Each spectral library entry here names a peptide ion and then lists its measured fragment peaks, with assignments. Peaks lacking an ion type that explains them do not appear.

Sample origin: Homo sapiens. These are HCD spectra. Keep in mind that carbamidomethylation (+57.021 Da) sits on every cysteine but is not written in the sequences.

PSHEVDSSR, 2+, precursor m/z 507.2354
415.192 ... 100 y7 2+
692.319 ... 85 y6
458.708 ... 48 y8 2+
563.277 ... 46 y5
349.182 ... 36 y3
110.071 ... 33 immonium H
829.377 ... 27 y7
464.208 ... 22 y4
916.412 ... 21 y8
225.098 ... 15 int. SH
498.229 ... 14 parent-H2O 2+
267.108 ... 13 int. HE
451.193 ... 10 b4
157.097 ... 7 a2
175.118 ... 6 y1
665.284 ... 6 b6
304.139 ... 6 b3-H2O
354.140 ... 6 int. SHE
322.151 ... 6 b3
185.092 ... 5 b2
481.201 ... 5 int. HEVD
550.260 ... 5 b5
423.199 ... 4 a4
249.098 ... 3 int. HE-H2O
239.113 ... 2 int. HE-CO
898.398 ... 2 y8-H2O
207.086 ... 2 int. SH-H2O
262.151 ... 2 y2
675.297 ... 2 y6-NH3
158.091 ... 2 y1-NH3
336.130 ... 1 int. SHE-H2O
197.102 ... 1 int. SH-CO
332.157 ... 1 y3-NH3
245.123 ... 1 y2-NH3
331.173 ... 1 y3-H2O
Match confidence: 99%

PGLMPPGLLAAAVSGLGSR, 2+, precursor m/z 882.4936
683.393 ... 100 y15 2+
1365.781 ... 46 y15
268.164 ... 38 b3
1268.728 ... 16 y14
399.204 ... 10 b4
371.210 ... 10 a4
155.081 ... 10 b2
888.486 ... 8 y10
1001.570 ... 8 y11
496.257 ... 6 b5
817.449 ... 6 y9
365.217 ... 5 int. PPGL
746.412 ... 4 y8
634.868 ... 4 y14 2+
576.307 ... 4 y6
1171.675 ... 4 y13
675.377 ... 3 y7
468.262 ... 3 a5
240.170 ... 3 a3
478.301 ... 3 int. PPGLL
1496.818 ... 2 y16
763.413 ... 2 b8
1348.757 ... 2 y15-NH3
549.338 ... 2 int. PPGLLA
489.276 ... 2 y5
748.913 ... 2 y16 2+
1114.654 ... 2 y12
1347.772 ... 1 y15-H2O
252.133 ... 1 int. PPG
319.171 ... 1 y3
876.502 ... 1 b9
Match confidence: 99%

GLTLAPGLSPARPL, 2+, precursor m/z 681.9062
978.568 ... 100 b11
272.159 ... 81 b3
254.149 ... 78 b3-H2O
454.270 ... 75 y9 2+
438.270 ... 74 b5-H2O
640.375 ... 68 y6
428.285 ... 64 a5
367.233 ... 59 b4-H2O
456.280 ... 43 b5
215.138 ... 32 int. LT
385.243 ... 26 b4
197.128 ... 22 int. LT-H2O
298.175 ... 22 int. LSP
187.143 ... 20 int. LT-CO
489.789 ... 20 y10 2+
753.466 ... 19 y7
171.112 ... 18 b2
268.165 ... 17 int. PGL
1091.649 ... 17 y11
143.117 ... 17 a2
357.249 ... 15 a4
280.164 ... 15 int. LSP-H2O
890.511 ... 13 y9-NH3
229.154 ... 12 y2
155.081 ... 11 int. PG
286.175 ... 11 int. TLA
355.195 ... 9 int. PGLS
Match confidence: 99%

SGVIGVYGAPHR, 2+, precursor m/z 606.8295
856.443 ... 100 y8
700.353 ... 78 y6
244.129 ... 49 b3
537.290 ... 40 y5
969.527 ... 25 y9
799.420 ... 21 y7
409.231 ... 19 y3
175.119 ... 13 y1
136.076 ... 12 immonium Y
414.236 ... 12 b5
110.072 ... 10 immonium H
400.218 ... 9 y7 2+
235.119 ... 7 int. PH
480.269 ... 7 y4
386.240 ... 6 a5
270.181 ... 5 int. GVI
392.205 ... 5 y3-NH3
513.305 ... 4 b6
396.226 ... 4 b5-H2O
357.213 ... 4 b4
329.219 ... 4 a4
171.113 ... 4 int. IG
350.680 ... 3 y6 2+
495.290 ... 3 b6-H2O
145.061 ... 3 b2
428.726 ... 3 y8 2+
216.135 ... 3 a3
839.415 ... 3 y8-NH3
683.329 ... 3 y6-NH3
226.119 ... 2 b3-H2O
Match confidence: 99%